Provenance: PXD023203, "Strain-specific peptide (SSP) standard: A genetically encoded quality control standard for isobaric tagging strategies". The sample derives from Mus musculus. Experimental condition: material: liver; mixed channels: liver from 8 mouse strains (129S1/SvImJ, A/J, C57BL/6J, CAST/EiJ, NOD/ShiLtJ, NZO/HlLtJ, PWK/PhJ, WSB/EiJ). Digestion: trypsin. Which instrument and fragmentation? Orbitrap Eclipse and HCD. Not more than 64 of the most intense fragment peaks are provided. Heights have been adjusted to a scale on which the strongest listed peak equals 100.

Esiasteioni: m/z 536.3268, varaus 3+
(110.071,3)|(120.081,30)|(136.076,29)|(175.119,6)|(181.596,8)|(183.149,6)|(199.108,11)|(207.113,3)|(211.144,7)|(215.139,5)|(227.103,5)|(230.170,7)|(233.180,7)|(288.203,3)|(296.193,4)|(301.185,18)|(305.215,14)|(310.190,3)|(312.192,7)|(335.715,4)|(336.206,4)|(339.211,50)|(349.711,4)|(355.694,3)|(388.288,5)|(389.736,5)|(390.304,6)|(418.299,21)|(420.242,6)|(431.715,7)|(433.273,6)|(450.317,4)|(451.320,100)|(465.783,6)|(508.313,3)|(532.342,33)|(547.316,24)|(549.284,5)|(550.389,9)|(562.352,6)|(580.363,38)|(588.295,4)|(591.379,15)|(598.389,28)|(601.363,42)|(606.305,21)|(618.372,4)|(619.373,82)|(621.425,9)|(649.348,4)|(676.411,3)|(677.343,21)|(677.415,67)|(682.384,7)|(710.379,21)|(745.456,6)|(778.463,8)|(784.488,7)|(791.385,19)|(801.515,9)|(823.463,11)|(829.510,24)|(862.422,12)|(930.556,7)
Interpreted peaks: {"y1": 451.320, "y2": 580.363, "y3": 677.415, "y3^2": 339.211, "y4": 778.463, "y4^2": 389.736, "b1": 418.299, "b2": 532.342, "b3": 619.373, "b5": 829.510, "b6": 930.556, "y2-H2O": 562.352, "b3-H2O": 601.363, "a1": 390.304, "a3": 591.379, "a5": 801.515, "int. PL-CO": 183.149, "int. TP": 199.108, "int. PL": 211.144, "int. LT": 215.139, "int. PE": 227.103, "int. PLT": 312.192, "intact tag": 305.215}
Suggested sequence: (+304.21)-LNSPLTPEK(+304.21) - 99%
PTMs: a TMTpro tag on the N-terminus and a TMTpro tag on K9
Mass error: -0.1 ppm
Share of listed intensity explained: 60%
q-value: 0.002
Protein match: Aldehyde oxidase 1 (Aox1, O54754)
Organism: Mus musculus
Likely interfering peptide: (+304.21)-DEGANAFFK(+304.21), 3+, precursor 536.30. Ions: b2 549.284, y2 598.389, b3 606.305, b4 677.343, y3 745.456, b5 791.385, b6 862.422